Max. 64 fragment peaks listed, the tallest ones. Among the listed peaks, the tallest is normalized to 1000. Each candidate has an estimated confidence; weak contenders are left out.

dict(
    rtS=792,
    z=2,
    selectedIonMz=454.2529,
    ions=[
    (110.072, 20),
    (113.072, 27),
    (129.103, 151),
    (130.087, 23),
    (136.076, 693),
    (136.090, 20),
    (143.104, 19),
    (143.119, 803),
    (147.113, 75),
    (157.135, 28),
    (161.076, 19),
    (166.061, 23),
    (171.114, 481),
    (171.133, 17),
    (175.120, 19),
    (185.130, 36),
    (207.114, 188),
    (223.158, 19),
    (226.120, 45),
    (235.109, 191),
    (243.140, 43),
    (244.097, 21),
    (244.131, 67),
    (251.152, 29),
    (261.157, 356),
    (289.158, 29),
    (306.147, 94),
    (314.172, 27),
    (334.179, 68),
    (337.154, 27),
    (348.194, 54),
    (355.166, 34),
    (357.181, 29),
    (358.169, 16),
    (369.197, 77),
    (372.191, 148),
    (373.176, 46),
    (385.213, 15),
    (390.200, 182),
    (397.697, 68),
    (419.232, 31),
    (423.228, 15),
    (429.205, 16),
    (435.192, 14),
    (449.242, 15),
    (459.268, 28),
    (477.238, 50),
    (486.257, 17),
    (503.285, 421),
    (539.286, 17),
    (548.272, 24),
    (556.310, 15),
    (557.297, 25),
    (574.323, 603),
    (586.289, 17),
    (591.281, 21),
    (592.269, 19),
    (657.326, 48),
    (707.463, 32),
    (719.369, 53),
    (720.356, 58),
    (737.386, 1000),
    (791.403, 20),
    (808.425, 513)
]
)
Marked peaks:
y1-H2O: 129.10
y1-NH3: 130.09
Y immonium: 136.08
a2: 143.12
y1: 147.11
internal AL-CO: 157.14
b2: 171.11
internal AL: 185.13
internal AY-CO: 207.11
internal AY: 235.11
y4-H2O++: 243.14
y2-NH3: 244.13
y2: 261.16
internal AYA: 306.15
internal ALE: 314.17
b3: 334.18
internal YAL: 348.19
internal LEN: 357.18
y6++: 369.20
y3-H2O: 372.19
y3-NH3: 373.18
y3: 390.20
internal AYAL: 419.23
internal YALE: 477.24
y4-NH3: 486.26
y4: 503.29
y5-H2O: 556.31
y5-NH3: 557.30
y5: 574.32
y6-H2O: 719.37
y6-NH3: 720.36
y6: 737.39
y7-NH3: 791.40
y7: 808.43
Best hit: VAYALENK
Conf.: 0.99
Competing matches: n/a
Modified residues: none; Intensity explained: 90%; Bond coverage: 7 of 7; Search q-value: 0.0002; Precursor neutral mass: 906.491 Da; Residues whose order the peaks leave open: none

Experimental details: The enzyme used for digestion was trypsin. Fragmentation was carried out by HCD, with Orbitrap Exploris 480 as the instrument.